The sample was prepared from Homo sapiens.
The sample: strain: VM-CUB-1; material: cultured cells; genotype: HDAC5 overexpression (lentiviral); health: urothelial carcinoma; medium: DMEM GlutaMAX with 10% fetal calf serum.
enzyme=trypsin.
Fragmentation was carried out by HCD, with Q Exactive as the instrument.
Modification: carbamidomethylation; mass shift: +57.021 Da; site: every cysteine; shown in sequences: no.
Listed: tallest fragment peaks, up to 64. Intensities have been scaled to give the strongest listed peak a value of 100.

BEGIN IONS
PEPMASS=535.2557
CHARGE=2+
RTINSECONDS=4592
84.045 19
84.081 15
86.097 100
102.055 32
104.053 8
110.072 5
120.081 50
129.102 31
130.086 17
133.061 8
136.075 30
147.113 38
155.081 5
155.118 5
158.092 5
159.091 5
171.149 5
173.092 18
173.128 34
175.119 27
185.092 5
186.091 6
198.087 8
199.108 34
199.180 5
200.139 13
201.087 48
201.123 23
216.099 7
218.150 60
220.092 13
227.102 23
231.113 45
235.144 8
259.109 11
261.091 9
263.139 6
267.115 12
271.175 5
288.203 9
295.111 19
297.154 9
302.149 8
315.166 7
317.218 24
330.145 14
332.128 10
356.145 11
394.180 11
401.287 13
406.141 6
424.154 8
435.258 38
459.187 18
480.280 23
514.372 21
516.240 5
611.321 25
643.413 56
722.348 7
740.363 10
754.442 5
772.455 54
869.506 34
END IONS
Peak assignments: 84.045 [a1], 84.081 [immonium K-NH3], 102.055 [immonium E], 104.053 [immonium M], 120.081 [immonium F], 129.102 [y1-H2O], 130.086 [y1-NH3], 136.075 [immonium Y], 147.113 [y1], 200.139 [y2-H2O], 201.123 [y2-NH3], 218.150 [y2], 231.113 [a2], 259.109 [b2], 302.149 [a3], 317.218 [y3], 330.145 [b3], 332.128 [internal-AEM], 394.180 [internal-MYV], 406.141 [internal-EMY-H2O], 424.154 [internal-EMY], 459.187 [b4], 480.280 [y4], 611.321 [y5], 722.348 [y6-H2O], 740.363 [y6]
Peptide: (-17.03)-QFAEMYVAK
How sure: firm
Formula: C50H72N10O14S; Monoisotopic mass: 1068.4950 Da; Intensity explained: 45%; Bonds covered: 7 of 8; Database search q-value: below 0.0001; Protein match: Elongation factor 2 (EEF2, P13639); Protein positions: 227-235
Another precursor seems to contribute: LSPEELLLR (2+), giving 175.119 [y1], 288.203 [y2], 401.287 [y3], 514.372 [y4], 643.413 [y5], 772.455 [y6], 869.506 [y7]